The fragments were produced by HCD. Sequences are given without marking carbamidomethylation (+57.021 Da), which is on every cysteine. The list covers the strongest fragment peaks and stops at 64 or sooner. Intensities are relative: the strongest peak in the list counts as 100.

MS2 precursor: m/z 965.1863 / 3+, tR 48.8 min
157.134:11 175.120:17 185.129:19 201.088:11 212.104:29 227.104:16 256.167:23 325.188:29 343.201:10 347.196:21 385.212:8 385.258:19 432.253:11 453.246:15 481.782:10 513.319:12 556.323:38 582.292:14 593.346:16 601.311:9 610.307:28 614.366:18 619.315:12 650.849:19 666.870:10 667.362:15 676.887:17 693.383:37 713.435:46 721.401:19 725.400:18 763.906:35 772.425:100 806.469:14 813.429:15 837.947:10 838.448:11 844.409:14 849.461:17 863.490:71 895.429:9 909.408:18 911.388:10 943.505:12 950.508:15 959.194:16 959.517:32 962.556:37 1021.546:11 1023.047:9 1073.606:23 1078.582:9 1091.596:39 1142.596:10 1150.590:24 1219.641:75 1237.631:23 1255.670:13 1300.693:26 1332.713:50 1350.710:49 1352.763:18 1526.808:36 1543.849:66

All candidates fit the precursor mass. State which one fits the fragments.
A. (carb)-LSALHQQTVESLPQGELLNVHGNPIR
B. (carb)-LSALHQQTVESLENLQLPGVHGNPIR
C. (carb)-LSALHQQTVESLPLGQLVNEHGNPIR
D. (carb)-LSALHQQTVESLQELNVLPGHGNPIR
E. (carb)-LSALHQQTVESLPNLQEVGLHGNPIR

Answer: E
Counting the matched b and y ions gives 12 for A, 14 for B, 13 for C, 12 for D and 20 for E.

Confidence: 99%
Matched peaks: 772.425 = y14++ | 863.490 = y8+ | 1543.849 = y14+ | 1350.710 = b12+ | 1091.596 = y10+ | 556.323 = y5+ | 962.556 = y9+ | 693.383 = y6+ | 1526.808 = y14-NH3+ | 763.906 = y14-NH3++ | 959.517 = p-NH3+++ | 325.188 = internal LPN | 212.104 = internal PN | 610.307 = b11-H2O++ | 1150.590 = b10+ | 1237.631 = b11+ | 347.196 = y6++ | 385.258 = y3+ | 185.129 = internal AL | 175.120 = y1+ | 453.246 = internal PNLQ | 582.292 = internal PNLQE | 806.469 = y7+ | 619.315 = b11++ | 838.448 = b15++ isotope | 157.134 = internal AL-CO | 432.253 = y8++ | 1021.546 = b9+ | 837.947 = b15++ | 666.870 = y12++ | 481.782 = y9++